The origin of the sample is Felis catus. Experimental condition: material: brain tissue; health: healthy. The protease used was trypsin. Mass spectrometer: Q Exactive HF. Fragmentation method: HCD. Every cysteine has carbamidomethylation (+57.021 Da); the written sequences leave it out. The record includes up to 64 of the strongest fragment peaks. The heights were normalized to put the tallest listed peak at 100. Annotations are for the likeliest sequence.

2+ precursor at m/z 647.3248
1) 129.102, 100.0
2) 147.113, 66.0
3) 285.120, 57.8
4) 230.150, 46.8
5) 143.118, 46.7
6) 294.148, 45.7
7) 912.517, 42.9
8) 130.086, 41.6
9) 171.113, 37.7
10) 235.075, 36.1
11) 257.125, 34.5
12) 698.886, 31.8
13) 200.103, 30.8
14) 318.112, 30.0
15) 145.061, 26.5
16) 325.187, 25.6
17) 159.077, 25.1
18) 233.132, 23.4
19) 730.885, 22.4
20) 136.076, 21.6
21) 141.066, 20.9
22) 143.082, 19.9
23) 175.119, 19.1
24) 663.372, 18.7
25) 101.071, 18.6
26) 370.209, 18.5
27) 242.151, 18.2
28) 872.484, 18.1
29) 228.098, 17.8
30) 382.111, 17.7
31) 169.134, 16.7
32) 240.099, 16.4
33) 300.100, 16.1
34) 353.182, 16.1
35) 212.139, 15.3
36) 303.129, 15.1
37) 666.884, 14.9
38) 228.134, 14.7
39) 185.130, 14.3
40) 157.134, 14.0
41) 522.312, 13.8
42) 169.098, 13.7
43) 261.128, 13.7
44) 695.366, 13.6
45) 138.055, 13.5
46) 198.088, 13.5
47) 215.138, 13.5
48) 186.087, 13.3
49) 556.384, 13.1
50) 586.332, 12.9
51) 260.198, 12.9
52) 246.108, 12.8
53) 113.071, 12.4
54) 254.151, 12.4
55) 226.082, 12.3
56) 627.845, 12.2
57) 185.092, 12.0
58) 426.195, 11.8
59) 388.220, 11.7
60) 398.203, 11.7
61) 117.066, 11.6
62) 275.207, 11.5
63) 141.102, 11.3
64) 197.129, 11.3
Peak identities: 129.10 y1-H2O, 130.09 y1-NH3, 147.11 y1, 235.08 b2, 260.20 y2, 318.11 b3-CH4SO, 382.11 b3, 912.52 y8
First choice: M(+15.99)SM(+15.99)PDVNLNLK (confidence 90%)
Chemical formula: C53H92N14O19S2
Precursor mass error: +19.0 ppm
Cleavages seen: 4 of 10
Protein match: AHNAK nucleoprotein (AHNAK, A0ABI8ARF9)
Measured neutral mass: 1292.635 Da
Residues the ladder does not order: M1-S2, P4-N9